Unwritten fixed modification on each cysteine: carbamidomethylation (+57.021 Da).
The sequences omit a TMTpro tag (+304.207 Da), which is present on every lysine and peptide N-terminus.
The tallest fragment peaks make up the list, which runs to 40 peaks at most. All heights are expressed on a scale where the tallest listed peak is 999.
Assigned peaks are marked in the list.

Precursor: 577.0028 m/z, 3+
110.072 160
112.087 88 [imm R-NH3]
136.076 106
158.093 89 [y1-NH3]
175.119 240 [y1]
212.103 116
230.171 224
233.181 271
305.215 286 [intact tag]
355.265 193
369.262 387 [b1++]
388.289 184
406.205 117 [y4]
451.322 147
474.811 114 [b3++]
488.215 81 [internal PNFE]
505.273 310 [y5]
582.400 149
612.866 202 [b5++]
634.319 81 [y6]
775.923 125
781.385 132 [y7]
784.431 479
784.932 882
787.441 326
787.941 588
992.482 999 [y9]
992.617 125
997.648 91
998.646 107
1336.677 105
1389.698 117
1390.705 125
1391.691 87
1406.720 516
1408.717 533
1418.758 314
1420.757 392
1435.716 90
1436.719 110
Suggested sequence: KPNFEVGSSR
Match confidence: 0.99
Chemical formula: C64[13C]14H127N17[15N]4O22
Monoisotopic mass: 1727.9816 Da
Mass error: +2.9 ppm
Share of listed intensity explained: 32%
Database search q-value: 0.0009
Measured neutral mass: 1727.987 Da

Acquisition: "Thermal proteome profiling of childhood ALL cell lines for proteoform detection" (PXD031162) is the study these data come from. The sample was obtained from Homo sapiens. Recorded for this sample: material: cells; health: childhood B cell precursor acute lymphoblastic leukemia; extract: soluble protein after heat treatment; fraction: 56. The protease here was trypsin. Instrument: Q Exactive HF; fragmentation: HCD.